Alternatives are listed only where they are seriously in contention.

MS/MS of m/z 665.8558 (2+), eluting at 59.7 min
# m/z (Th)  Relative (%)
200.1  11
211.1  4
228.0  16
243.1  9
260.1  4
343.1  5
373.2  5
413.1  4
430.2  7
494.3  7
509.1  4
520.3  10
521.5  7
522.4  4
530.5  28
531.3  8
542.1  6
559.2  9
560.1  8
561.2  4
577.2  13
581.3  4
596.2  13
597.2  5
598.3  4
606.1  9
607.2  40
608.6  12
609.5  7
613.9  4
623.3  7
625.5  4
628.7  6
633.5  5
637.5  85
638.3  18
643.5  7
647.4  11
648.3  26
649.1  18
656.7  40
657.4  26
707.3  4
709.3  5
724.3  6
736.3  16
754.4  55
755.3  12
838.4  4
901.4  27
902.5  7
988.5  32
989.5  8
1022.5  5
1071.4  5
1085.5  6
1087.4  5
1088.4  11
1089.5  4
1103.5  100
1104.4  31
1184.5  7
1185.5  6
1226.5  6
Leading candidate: NLDSFFSFLLK - almost certain
Mods: none; Formula: C65H95N13O17; Monoisotopic mass: 1329.6969 Da; Precursor error: +0.1 ppm; Share of listed intensity explained: 56%; Residues the ladder does not order: N1-L2
Identified fragments: 1103.5 (y9), 754.4 (y6), 656.7 (parent-H2O++), 607.2 (y5), 988.5 (y8), 1104.4 (y9 isotope), 901.4 (y7), 736.3 (y6-H2O), 228.0 (b2), 577.2 (b5), 755.3 (y6 isotope), 200.1 (a2), 520.3 (y4), 559.2 (b5-H2O), 243.1 (y2-NH3), 989.5 (y8 isotope), 902.5 (y7 isotope), 430.2 (b4), 1184.5 (b10), 1085.5 (y9-H2O), 724.3 (b6), 1185.5 (b10 isotope), 1071.4 (b9), 343.1 (b3), 373.2 (y3), 260.1 (y2), 211.1 (b2-NH3), 413.1 (b4-NH3), 707.3 (b6-NH3)

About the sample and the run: Experimental condition: run type: standard; material: synthetic tryptic peptide pool. How were the spectra acquired? On Orbitrap Fusion ETD, using CID. Fragment m/z values are accurate only to about 0.5. Source: synthetic peptides.